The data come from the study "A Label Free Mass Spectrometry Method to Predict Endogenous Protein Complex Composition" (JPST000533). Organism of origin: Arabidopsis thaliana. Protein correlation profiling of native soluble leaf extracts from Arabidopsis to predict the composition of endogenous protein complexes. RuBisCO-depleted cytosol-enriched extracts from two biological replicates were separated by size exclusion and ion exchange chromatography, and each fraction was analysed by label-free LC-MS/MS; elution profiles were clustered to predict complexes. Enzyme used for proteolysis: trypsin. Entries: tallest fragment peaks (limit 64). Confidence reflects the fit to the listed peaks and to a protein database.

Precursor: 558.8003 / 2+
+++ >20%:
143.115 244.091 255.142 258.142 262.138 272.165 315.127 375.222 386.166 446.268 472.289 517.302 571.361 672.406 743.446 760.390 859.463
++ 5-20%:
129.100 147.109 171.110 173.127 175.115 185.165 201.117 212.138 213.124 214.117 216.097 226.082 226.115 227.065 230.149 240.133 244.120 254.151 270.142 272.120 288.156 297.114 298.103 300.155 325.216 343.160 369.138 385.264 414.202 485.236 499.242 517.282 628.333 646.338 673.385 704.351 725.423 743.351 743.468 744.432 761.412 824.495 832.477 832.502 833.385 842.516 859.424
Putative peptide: SGLVNEAAIDK
Reliability: 0.99
Molecular formula: C47H81N13O18
Precursor mass error: +3.4 ppm
Bonds covered: 7 of 10
Order not fixed by the main ion series: S1-L3, D10-K11
Peak annotations: 230.149: a3; 240.133: b3-H2O; 258.142: b3; 262.138: y2; 300.155: AID internal; 343.160: VNE internal; 375.222: y3; 386.166: NEAA internal; 414.202: VNEA internal; 446.268: y4; 517.302: y5; 628.333: y6-H2O; 646.338: y6; 743.351: y7-NH3; 760.390: y7; 859.463: y8